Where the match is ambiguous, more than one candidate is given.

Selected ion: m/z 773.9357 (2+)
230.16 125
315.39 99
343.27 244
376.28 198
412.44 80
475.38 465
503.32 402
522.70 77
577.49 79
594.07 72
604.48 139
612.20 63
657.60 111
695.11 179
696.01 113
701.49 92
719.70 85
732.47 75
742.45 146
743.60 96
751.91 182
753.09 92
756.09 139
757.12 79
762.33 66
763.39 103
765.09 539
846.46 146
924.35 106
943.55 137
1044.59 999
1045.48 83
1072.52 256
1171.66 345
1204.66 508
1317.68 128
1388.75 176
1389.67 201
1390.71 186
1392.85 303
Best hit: (tmt)-LC(cam)PTNQEVK(tmt) (firm)
Modifications: a TMT 6/10/11-plex tag on the N-terminus, carbamidomethylation on C2 and a TMT 6/10/11-plex tag on K9; Theoretical neutral mass: 1545.8591 Da; Precursor error: -1.4 ppm; Intensity explained: 63%; Backbone bonds with an ion: 7 of 8; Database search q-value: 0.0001; From protein: Protein TANC1 (TANC1, Q9C0D5); Position in protein: 1399-1407; Protein's organism: Homo sapiens; Precursor neutral mass: 1545.857 Da; Stretches of unproven order: P3-T4
Explained peaks:
mz,ion
315.39,a1
343.27,b1
376.28,y1
475.38,y2
503.32,b2
522.70,y7²⁺
594.07,y8-H2O²⁺
604.48,y3
701.49,b4
732.47,y4
765.09,p-H2O²⁺
846.46,y5
943.55,b6
1044.59,y7
1045.48,y7 iso1
1072.52,b7
1171.66,b8
1204.66,y8

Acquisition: The sample was taken from Homo sapiens. Conditions of this sample: fraction: 5. The peptides come from proteins digested with trypsin. The instrument was Orbitrap Fusion Lumos, and the fragmentation method was CID. Fragments were measured at unit resolution, so match them within 0.5 m/z.